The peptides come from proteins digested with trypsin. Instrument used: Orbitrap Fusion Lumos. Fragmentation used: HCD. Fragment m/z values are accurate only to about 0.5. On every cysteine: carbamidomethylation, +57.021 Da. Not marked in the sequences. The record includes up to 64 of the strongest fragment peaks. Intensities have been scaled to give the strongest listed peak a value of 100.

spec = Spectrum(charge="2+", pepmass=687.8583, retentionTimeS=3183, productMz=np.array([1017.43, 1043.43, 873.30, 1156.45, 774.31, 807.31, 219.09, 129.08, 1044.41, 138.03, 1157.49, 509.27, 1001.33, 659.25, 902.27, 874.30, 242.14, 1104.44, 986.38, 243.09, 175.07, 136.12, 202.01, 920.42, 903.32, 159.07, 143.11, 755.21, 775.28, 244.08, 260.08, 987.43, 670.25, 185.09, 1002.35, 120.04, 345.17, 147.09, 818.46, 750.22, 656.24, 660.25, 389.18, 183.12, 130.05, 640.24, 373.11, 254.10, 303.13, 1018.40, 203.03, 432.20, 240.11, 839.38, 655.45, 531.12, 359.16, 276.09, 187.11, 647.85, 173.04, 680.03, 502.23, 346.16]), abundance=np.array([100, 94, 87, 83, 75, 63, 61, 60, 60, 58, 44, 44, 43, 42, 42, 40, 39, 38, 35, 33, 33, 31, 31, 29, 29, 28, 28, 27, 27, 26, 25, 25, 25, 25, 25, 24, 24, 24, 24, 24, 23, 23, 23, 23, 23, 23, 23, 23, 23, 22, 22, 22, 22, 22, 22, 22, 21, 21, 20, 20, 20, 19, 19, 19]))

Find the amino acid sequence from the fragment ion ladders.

The neutral mass is 1373.702 Da for the 2+ precursor at m/z 687.8583.

From the C-terminus, the y series, with water plus one proton (19.018) as its origin:
y1 175.07: +156.05 = R
y2 303.13: +128.06 = K/Q
y3 432.20: +129.07 = E
y4 531.12: +98.92 = V
y5 659.25: +128.13 = K/Q
y6 774.31: +115.06 = D
y7 873.30: +98.99 = V
y8 986.38: +113.08 = L/I
y9 1043.43: +57.05 = G
y10 1156.45: +113.02 = L/I
MH+ - last y ion: 218.26 = tentatively A + F, or A + M(+15.99), or M + S, order unknown

Start at 1.007 (a proton) and follow the b series from the N-terminus:
b2 219.09: +218.08 = tentatively A + F, or A + M(+15.99), or M + S, order unknown
b4 389.18: +170.09 = tentatively A + V, or G + L/I, order unknown
b5 502.23: +113.05 = L/I

Together the steps give {218.08}LGLVD(K/Q)VE(K/Q)R, with each open stretch written as its mass. Each L may be isoleucine.

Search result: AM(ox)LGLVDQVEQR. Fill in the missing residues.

AM(ox) accounts for the 218.08 gap (calc. 218.073).
The whole peptide comes to 1373.697 Da, against 1373.702 measured.

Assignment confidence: 99%
Peak identities:
y1	175.07
b2	219.09
y2	303.13
b4	389.18
y3	432.20
b5	502.23
y4	531.12
y5	659.25
y5 isotope	660.25
y6	774.31
y6 isotope	775.28
y7	873.30
y7 isotope	874.30
y8	986.38
y8 isotope	987.43
y9	1043.43
y9 isotope	1044.41
y10	1156.45
y10 isotope	1157.49